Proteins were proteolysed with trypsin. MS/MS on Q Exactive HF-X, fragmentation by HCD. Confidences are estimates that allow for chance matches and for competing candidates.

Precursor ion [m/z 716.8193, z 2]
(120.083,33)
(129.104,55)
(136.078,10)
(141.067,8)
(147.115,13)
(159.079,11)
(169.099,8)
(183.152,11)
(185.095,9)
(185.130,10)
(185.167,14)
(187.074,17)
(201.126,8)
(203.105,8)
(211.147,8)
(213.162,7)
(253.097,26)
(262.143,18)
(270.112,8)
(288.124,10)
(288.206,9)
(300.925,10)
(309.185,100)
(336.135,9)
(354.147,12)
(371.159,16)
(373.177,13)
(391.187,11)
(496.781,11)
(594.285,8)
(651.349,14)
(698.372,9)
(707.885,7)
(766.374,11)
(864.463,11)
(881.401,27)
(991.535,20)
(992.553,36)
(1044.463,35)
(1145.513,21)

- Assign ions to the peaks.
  {"y1+": 147.115, "y2+": 262.143, "y3+": 391.187, "y5+": 651.349, "y6+": 766.374, "y7+": 881.401, "y8+": 1044.463, "y9+": 1145.513, "b2+": 187.074, "b3+": 288.124, "y1-H2O+": 129.104, "y3-H2O+": 373.177, "b3-H2O+": 270.112, "b4-H2O+": 371.159, "a2+": 159.079, "imm F": 120.083, "imm Y": 136.078}

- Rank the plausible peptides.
  * ADTTYDDFLEDK	0.99

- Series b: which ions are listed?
  b2 and b3.

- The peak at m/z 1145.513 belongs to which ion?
  The peak at m/z 1145.513 comes from y9+, that is, the last 9 residues (TYDDFLEDK), charge 1+.